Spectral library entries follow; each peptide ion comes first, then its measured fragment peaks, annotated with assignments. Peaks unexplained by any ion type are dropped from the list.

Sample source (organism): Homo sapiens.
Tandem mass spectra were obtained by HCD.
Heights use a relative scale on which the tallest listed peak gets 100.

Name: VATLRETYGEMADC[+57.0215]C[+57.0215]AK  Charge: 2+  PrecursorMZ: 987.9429
104.053	5 Imm-M
129.102	16 y1-18
130.086	14 y1-17
133.043	14 Imm-C(cam)
147.113	24 y1
171.113	6 b2
200.140	3 y2-18
218.150	22 y2
254.150	3 b3-18
272.161	5 b3
318.112	7 int. GEM
321.069	9 int. C[+57.0215]C[+57.0215]
378.181	29 y3
392.105	5 int. C[+57.0215]C[+57.0215]A
538.212	74 y4
541.346	9 b5
560.785	6 b10(2+)
626.306	6 b11(2+)
653.239	29 y5
670.389	8 b6
719.340	6 b13(2+)
724.275	23 y6
771.433	15 b7
855.317	24 y7
902.884	8 y15(2+)
906.503	5 a8
934.498	22 b8
938.406	6 y16(2+)
978.933	24 precursor-18(2+)
984.356	5 y8
991.519	10 b9
1041.380	22 y9
1092.572	11 a10
1120.565	62 b10
1204.445	9 y10
1223.607	6 a11
1251.602	27 b11
1294.647	14 a12
1305.494	10 y11
1322.644	36 b12
1434.536	9 y12
1437.668	100 b13
1597.698	12 b14
1729.729	9 a15
1757.735	10 b15
1800.772	10 a16
1828.769	12 b16
Conf.: confident